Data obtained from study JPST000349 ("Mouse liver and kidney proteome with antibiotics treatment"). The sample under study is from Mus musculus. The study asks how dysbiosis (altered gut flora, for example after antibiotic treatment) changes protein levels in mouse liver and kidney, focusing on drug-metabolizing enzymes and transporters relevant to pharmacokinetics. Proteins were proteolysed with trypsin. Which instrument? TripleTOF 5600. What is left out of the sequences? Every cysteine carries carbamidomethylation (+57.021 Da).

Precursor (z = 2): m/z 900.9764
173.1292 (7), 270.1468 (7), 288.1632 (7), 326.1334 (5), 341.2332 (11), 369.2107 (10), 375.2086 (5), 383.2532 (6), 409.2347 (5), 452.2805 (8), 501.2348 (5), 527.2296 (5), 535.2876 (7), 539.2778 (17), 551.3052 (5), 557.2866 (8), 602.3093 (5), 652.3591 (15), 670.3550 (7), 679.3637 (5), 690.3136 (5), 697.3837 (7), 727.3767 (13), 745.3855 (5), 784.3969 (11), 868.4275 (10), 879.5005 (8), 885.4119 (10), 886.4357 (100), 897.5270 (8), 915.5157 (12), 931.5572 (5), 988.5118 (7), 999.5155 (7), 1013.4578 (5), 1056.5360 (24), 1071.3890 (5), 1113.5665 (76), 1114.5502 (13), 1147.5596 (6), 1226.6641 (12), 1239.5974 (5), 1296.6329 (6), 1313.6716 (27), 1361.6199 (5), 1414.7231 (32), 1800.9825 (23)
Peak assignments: 690.3136 = y5, 886.4357 = y7, 999.5155 = y8, 1056.5360 = y9, 1113.5665 = y10, 557.2866 = y10 2+, 1226.6641 = y11, 1313.6716 = y12, 1414.7231 = y13, 915.5157 = b10, 868.4275 = y7-H2O, 1296.6329 = y12-NH3, 270.1468 = b3-H2O, 369.2107 = b4-H2O, 173.1292 = a2
Sequences that fit:
  SLSVTSLGGLPVWEAER: 99%
Modified residues: none | Calculated mass: 1799.9418 Da | Precursor error: -2.0 ppm | Intensity explained: 58% | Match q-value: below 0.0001 | Protein: Glycogen [starch] synthase, liver (Gys2, Q8VCB3) | Species: Mus musculus | Neutral mass: 1799.938 Da